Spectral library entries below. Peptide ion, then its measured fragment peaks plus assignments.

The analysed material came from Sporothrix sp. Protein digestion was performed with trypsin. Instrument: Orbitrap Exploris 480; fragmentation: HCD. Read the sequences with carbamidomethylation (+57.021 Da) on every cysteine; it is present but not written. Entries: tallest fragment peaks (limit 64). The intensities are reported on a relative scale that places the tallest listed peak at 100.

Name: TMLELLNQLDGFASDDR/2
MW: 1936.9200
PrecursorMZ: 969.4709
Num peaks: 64
120.081 37 imm F
129.102 15
136.076 17
147.113 9
157.097 17
159.091 14
169.134 13
175.119 34 y1
183.149 12
184.074 19
187.071 12
197.129 16
199.108 11
205.101 29 a2
211.144 11
215.139 19
227.103 25
229.153 9
230.114 16
233.096 34 b2
243.135 25
244.129 16
290.147 27 y2
300.156 24
340.191 15
344.185 18
346.181 16 b3
356.222 12
373.134 14
415.182 11
441.193 10
453.263 9
458.228 26
475.223 22 b4
483.245 9
486.218 30
492.213 16
554.283 12
563.241 15 y5
570.298 10 b5-H2O
571.311 17
583.328 18
588.309 14 b5
599.305 12
605.309 11
620.346 10
688.347 11
706.359 19
767.331 46 y7
819.447 10
870.468 10
882.357 28 y8
887.504 100
926.491 10
952.477 10
995.446 29 y9
1000.591 13
1032.589 13
1123.506 18 y10
1220.521 10 y11-NH3
1237.548 53 y11
1339.770 96
1350.633 34 y12
1463.715 18 y13
Probability: 99%

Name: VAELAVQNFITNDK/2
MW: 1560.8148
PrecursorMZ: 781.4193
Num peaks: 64
120.081 32 imm F
129.102 21 y1-H2O
130.086 7 y1-NH3
136.076 33
143.118 23 a2
147.113 10 y1
157.134 11
158.092 8
159.092 26
169.133 9
171.113 48 b2
175.119 31
183.148 8
185.128 14
195.112 7
197.129 11
201.087 11
215.139 17
217.134 7
226.117 8
228.135 9
229.155 8
230.113 11
243.133 7
244.128 11 y2-H2O
245.131 13
300.156 36 b3
314.171 21 int(AEL)
342.181 23
344.171 16
376.182 10 y3
385.202 10
413.245 9 b4
427.274 8
455.266 32
456.278 11 a5
472.285 9
477.229 25 y4
484.277 11 b5
486.276 9
555.334 11
583.325 87
590.317 10 y5
654.401 29
682.394 100
737.370 11
753.468 25
754.480 13
761.416 16
764.424 8
775.388 7
851.425 14 y7
852.447 8
908.484 8
943.493 9
944.476 7
962.460 13 y8-NH3
979.485 18 y8
1022.531 9
1078.552 22 y9
1137.552 14
1149.593 21 y10
1262.656 7
1266.602 12
Probability: 99%